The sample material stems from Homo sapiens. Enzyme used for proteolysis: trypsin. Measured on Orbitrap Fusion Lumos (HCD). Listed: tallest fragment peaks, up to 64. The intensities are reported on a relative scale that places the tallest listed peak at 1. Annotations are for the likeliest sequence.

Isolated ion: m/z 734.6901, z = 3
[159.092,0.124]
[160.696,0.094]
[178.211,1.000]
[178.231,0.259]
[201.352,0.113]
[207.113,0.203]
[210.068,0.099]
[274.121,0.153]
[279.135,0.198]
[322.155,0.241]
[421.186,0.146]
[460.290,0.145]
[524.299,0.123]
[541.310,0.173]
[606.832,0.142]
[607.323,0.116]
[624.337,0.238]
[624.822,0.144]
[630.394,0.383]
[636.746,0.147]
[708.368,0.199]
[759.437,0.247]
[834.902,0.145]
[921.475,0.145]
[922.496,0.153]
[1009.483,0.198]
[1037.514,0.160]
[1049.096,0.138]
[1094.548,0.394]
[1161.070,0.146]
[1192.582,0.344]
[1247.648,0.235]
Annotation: 159.092 [immonium W], 322.155 [a2], 421.186 [b3], 460.290 [y3], 630.394 [y5], 759.437 [y6], 834.902 [y14^2], 922.496 [y7], 1037.514 [y8], 1094.548 [y9]
Proposed peptides: {"WYAIC(cam)LSDVGDYEGIK(gg)AK": 0.60, "WYAIC(cam)LSDVGDYEGIKAK(gg)": 0.25}
The site of the modification is ambiguous.
Protein match: Regulator of microtubule dynamics protein 1 (RMDN1, Q96DB5)
Organism: Homo sapiens
Observed mass: 2201.048 Da